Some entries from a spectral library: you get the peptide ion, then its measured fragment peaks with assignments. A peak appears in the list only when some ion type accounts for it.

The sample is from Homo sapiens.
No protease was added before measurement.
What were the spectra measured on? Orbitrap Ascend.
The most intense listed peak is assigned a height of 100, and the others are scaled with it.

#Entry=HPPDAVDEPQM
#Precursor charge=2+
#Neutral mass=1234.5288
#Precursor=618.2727
[861.374,100] "b8"
[226.119,26] "int(PQ)"
[375.170,25] "y3"
[732.333,17] "b7"
[1086.487,16] "b10"
[358.143,16] "y3-NH3"
[843.365,11] "b8-H2O"
[595.273,7] "int(PPDAVD)"
[714.321,6] "b7-H2O"
[833.379,5] "a8"
[235.119,4] "b2"
[150.058,3] "y1"
[260.106,3] "y2-H2O"
[261.090,3] "y2-NH3"
[1068.477,3] "b10-H2O"
[518.235,3] "b5"
[278.117,3] "y2"
[480.247,3] "int(PPDAV)"
[245.077,3] "int(DE)"
[958.428,3] "b9"
[198.124,2] "int(PQ-CO)"
[110.071,2] "imm. H"
[627.261,2] "int(PDAVDE)"
[284.125,2] "int(PDA)"
[381.176,2] "int(PPDA)"
[217.083,2] "int(DE-CO)"
END
ID confidence: 99%